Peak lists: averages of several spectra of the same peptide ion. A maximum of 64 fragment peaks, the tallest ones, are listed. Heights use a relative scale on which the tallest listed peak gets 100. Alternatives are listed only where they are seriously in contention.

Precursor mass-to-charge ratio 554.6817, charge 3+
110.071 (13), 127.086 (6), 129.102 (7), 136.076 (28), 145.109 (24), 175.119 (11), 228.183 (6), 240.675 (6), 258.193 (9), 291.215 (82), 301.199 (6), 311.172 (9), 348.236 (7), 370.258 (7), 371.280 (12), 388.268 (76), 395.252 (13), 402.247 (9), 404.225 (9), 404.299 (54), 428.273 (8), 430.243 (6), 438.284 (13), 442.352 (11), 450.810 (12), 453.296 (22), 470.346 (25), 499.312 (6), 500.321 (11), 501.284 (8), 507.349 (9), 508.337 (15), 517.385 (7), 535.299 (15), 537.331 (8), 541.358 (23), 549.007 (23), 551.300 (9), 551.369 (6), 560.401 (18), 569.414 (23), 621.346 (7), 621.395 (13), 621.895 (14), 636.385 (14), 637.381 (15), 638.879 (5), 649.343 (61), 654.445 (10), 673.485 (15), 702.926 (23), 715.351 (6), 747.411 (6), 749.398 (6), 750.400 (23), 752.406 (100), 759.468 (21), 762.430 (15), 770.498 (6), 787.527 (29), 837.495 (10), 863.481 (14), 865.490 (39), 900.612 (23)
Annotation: immonium Y at 136.076; cleaved tag at 145.109; y(1) at 175.119; b(1) at 258.193; y(6)^2+ at 450.810; y(7)^2+ at 507.349; b(3) at 535.299; precursor-NH3^3+ at 549.007; y(3) at 560.401; a(4) at 621.346; y(9)^2+ at 621.395; y(9)^2+ isotope at 621.895; b(4) at 649.343; y(4) at 673.485; y(10)^2+ at 702.926; b(5) at 762.430; y(5)-NH3 at 770.498; y(5) at 787.527; y(6) at 900.612
Possible identities: {"(itraq4)-LYNNILNILK(itraq4)R": "99%"}
PTMs: an iTRAQ 4-plex tag on the N-terminus and an iTRAQ 4-plex tag on K10 | Formula: C71[13C]6H132N20[15N]2O18 | Cleavages seen: 9 of 10 | Order taken from the database: L9-K10

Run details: The sample derives from Plasmodium falciparum. For these spectra the fragmentation method was HCD.